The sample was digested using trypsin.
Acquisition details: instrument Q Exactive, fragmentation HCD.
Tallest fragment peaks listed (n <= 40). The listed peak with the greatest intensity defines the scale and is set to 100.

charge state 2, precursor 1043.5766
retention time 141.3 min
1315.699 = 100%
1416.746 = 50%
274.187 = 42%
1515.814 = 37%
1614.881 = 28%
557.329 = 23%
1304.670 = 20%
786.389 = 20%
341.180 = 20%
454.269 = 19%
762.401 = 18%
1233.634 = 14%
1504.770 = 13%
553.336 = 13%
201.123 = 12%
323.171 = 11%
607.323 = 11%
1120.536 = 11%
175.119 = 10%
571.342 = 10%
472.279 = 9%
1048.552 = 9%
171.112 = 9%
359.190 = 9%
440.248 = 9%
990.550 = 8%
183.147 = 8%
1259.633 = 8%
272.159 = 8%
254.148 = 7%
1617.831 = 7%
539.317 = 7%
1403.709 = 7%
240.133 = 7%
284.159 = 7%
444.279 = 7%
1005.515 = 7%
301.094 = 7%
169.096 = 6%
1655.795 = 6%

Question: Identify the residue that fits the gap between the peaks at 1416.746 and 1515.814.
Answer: Gap of 99.068 observed, consistent with residue mass 99.068 for valine (V).

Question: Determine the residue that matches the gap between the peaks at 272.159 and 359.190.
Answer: Gap 87.031: serine (S), residue mass 87.032.

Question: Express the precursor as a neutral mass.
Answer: The expression (m/z − 1.00728) × 2 evaluates to 2085.139 Da.

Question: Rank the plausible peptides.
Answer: GITSIVVTPAVINVDFADVR
Chance of being right: 0.99

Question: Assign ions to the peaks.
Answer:
PA internal: 169.10
b2: 171.11
y1: 175.12
SI internal: 201.12
b3-H2O: 254.15
b3: 272.16
y2: 274.19
b4-H2O: 341.18
b4: 359.19
a5: 444.28
b5-H2O: 454.27
b5: 472.28
b6-H2O: 553.34
b6: 571.34
y5: 607.32
y9: 1048.55
y12: 1315.70
y13: 1416.75
y14: 1515.81
y15: 1614.88